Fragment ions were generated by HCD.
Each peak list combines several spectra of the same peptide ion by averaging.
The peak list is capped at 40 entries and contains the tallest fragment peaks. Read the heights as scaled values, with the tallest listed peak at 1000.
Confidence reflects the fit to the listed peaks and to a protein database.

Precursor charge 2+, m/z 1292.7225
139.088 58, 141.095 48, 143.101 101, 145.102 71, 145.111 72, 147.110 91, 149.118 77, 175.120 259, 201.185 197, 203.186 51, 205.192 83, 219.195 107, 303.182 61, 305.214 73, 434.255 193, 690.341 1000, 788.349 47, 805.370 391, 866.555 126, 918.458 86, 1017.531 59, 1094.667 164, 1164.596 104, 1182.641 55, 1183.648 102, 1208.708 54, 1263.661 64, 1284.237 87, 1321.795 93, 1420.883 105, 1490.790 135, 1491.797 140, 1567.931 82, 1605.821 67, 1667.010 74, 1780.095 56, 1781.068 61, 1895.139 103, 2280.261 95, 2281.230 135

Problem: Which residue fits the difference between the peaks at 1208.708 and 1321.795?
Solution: The peaks are 113.087 apart, matching leucine or isoleucine (L/I) with residue mass 113.084.

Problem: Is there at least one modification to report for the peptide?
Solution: Yes. On the peptide: an iTRAQ 8-plex tag on the N-terminus, an iTRAQ 8-plex tag on K2, deamidation on N11 and carbamidomethylation on C12.

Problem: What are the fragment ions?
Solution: y1 (175.120) | y2 (303.182) | y5 (690.341) | y6 (805.370) | y7 (918.458) | y8 (1017.531) | y9 (1164.596) | y10 (1263.661) | y12 (1490.790) | y13 (1605.821) | b1 (434.255) | b2 (866.555) | b4 (1094.667) | b5 (1208.708) | b6 (1321.795) | b7 (1420.883) | b8 (1567.931) | b9 (1667.010) | b10 (1780.095) | b11 (1895.139) | y6-NH3 (788.349) | precursor-NH3^2 (1284.237) | intact tag (305.214) | y12 isotope (1491.797)

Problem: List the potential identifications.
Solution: (itraq8)-EK(itraq8)LDNLVFVIN(deam)C(cam)NLQR
Conf.: 0.99
Alternative assignments: nothing close

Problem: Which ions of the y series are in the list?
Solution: y1, y2, y5, y6, y7, y8, y9, y10, y12 and y13.

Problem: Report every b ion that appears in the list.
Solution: b1, b2, b4, b5, b6, b7, b8, b9, b10 and b11.

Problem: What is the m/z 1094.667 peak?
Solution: Peak at m/z 1094.667, assigned b4: the first 4 residues (EKLD), charge 1+.

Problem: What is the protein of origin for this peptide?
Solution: Pyruvate dehydrogenase E1 component (aceE, P0AFG8), residues 249 to 264.